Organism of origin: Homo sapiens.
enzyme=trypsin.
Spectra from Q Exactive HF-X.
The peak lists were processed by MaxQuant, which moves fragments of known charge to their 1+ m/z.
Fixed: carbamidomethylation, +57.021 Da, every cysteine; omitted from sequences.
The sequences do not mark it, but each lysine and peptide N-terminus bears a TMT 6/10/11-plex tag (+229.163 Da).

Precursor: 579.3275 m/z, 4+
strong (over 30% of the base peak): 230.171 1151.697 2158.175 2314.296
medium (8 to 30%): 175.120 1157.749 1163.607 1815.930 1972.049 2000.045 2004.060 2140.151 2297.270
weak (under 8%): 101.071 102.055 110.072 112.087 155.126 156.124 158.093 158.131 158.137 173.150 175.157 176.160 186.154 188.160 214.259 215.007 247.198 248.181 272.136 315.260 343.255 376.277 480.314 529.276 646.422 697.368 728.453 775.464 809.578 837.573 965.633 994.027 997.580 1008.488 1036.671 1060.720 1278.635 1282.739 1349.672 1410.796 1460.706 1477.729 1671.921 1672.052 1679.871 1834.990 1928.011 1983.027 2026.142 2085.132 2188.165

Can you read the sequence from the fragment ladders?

A precursor at m/z 579.3275 with charge 4+ means a neutral mass of 2313.281 Da.

y fragments, read from the C-terminus, starting with one water and one proton (19.018):
y1 175.120: +156.102 = R
y3 646.422: +471.302 = possibly K(+229.16) + N (order not shown)
y4 775.464: +129.042 = E
y? 1163.607: +388.143 = an unassigned stretch
y? 1278.635: +115.028 = D
y? 1349.672: +71.037 = A
y? 1477.729: +128.057 = Q
y? 1834.990: +357.261 = K(+229.16)
y? 1972.049: +137.059 = H
MH+ - last y ion: 342.24 = L/I with the terminal +229.16

The b-ion series, read from the N-terminus, with a start of 1.007 (one proton):
b1 343.255: +342.248 = L/I with the terminal +229.16
b2 480.314: +137.059 = H
b3 837.573: +357.259 = K(+229.16)
b4 965.633: +128.060 = Q
b5 1036.671: +71.038 = A
b6 1151.697: +115.026 = D
b7 1282.739: +131.042 = M
b8 1410.796: +128.057 = Q
b? 2026.142: +615.346 = an unassigned stretch
How far from the last b ion to MH+ minus water? 270.14 = possibly N + R (order not shown)

Across the two ladders, b 1410.796 to the complement of y 775.464: 129.04 = E
Across the two ladders, b 2026.142 to the complement of y 646.422: 357.27 = K(+229.16)
Across the two ladders, b 2026.142 to the complement of y 175.120: 114.03 = N

The matching sequence is LHKQADMQEEKNR, which has a calculated mass of 2313.283 Da. The masses do not tell L from I, so that choice is not read from the ladders.

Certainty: secure, 99%
Peaks accounted for: 2314.296 precursor+; 230.171 tag ion; 1151.697 b6+; 1163.607 y7+; 1972.049 y12+; 175.120 y1+; 343.255 b1+; 837.573 b3+; 110.072 Imm-H; 1834.990 y11+; 1477.729 y10+; 775.464 y4+; 315.260 a1+; 1410.796 b8+; 480.314 b2+; 965.633 b4+; 646.422 y3+; 1282.739 b7+; 1036.671 b5+; 112.087 Imm-R-NH3; 1349.672 y9+; 102.055 Imm-E; 809.578 a3+; 101.071 Imm-Q; 1278.635 y8+; 1460.706 y10-NH3+; 2026.142 b11+; 158.093 y1-NH3+; 272.136 y2-NH3+